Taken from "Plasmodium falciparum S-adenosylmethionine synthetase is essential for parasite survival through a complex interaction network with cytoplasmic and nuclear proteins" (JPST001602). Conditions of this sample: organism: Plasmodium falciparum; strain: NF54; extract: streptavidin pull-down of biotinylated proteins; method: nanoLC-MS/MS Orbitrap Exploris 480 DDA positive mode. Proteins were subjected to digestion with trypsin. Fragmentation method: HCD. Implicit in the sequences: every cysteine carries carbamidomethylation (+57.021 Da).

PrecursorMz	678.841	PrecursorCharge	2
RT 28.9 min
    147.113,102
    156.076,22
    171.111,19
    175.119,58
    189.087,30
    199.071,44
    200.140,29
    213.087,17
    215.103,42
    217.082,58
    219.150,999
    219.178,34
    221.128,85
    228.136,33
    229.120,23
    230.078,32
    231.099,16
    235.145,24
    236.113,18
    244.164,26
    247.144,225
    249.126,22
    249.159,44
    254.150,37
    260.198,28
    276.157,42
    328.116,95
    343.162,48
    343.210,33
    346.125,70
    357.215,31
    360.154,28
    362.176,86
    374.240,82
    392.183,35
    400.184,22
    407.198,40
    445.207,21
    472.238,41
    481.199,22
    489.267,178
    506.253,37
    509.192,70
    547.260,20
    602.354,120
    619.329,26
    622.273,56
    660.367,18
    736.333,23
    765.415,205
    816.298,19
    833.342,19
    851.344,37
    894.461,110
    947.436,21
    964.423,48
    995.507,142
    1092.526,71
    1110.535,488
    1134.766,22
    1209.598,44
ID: FVDTEYIDNIK (99%)
Calculated monoisotopic mass: 1355.6609 Da; Share of listed intensity explained: 80%; Bonds covered: 10 of 10; Neutral mass: 1355.667 Da; Residues whose order the peaks leave open: none
Peaks accounted for: 147.11 [y1], 189.09 [int. DT-CO], 199.07 [int. DT-H2O], 200.14 [int. NI-CO], 213.09 [int. TE-H2O], 215.10 [int. VD], 217.08 [int. DT], 219.15 [a2], 228.14 [int. NI], 229.12 [int. ID], 230.08 [int. DN], 231.10 [int. TE], 247.14 [b2], 260.20 [y2], 328.12 [int. DTE-H2O], 343.16 [int. IDN], 346.13 [int. DTE], 357.22 [y3-NH3], 362.18 [b3], 374.24 [y3], 392.18 [int. YID], 445.21 [b4-H2O], 472.24 [y4-NH3], 489.27 [y4], 509.19 [int. DTEY], 547.26 [y9-NH3(2+)], 602.35 [y5], 765.42 [y6], 894.46 [y7], 995.51 [y8], 1092.53 [y9-H2O], 1110.54 [y9], 1209.60 [y10]